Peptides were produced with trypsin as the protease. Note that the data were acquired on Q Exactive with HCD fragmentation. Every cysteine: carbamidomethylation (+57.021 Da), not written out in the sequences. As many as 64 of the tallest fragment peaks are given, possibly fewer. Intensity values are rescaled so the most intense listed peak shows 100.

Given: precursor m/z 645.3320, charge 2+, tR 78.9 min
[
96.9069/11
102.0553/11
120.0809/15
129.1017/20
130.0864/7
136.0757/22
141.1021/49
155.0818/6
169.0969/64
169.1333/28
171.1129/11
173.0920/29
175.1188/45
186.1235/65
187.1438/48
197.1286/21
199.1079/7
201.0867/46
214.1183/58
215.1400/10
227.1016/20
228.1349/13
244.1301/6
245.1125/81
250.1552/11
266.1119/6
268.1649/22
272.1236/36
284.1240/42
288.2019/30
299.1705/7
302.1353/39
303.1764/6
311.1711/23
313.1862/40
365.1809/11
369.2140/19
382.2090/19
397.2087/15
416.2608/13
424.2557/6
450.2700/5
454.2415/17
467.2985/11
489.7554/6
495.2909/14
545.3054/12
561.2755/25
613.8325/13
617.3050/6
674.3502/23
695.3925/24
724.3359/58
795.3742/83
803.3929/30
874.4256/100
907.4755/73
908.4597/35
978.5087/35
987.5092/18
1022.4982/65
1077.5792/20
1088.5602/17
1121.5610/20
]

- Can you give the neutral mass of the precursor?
  1288.649 Da, obtained as 2 × (m/z − 1.00728).

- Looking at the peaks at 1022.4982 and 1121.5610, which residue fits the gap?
  Gap 99.0628: valine (V), residue mass 99.0684.

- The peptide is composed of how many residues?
  Length: 12 residues.

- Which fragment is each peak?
  y7 (795.3742), y9 (1022.4982), b2 (169.0969), y6 (724.3359), a2 (141.1021), y1 (175.1188), y8 (908.4597), y5 (561.2755), int(PVN) (311.1711), Imm-Y (136.0757), b3 (268.1649), y10 (1121.5610), b4 (382.2090), b5 (495.2909), b3-18 (250.1552), b4-17 (365.1809), a5 (467.2985), int(NLA) (299.1705), int(PVNL) (424.2557)

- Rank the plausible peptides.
  APVNLAYSQGNR, 99%

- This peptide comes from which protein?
  Glutamine synthetase (Osc7112_5312, K9VQT7, Phormidium nigroviride), residues 331 to 342 (not unique: other genes encoding it, 1).

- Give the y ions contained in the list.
  y1, y5, y6, y7, y8, y9 and y10.

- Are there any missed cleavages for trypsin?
  Zero missed sites.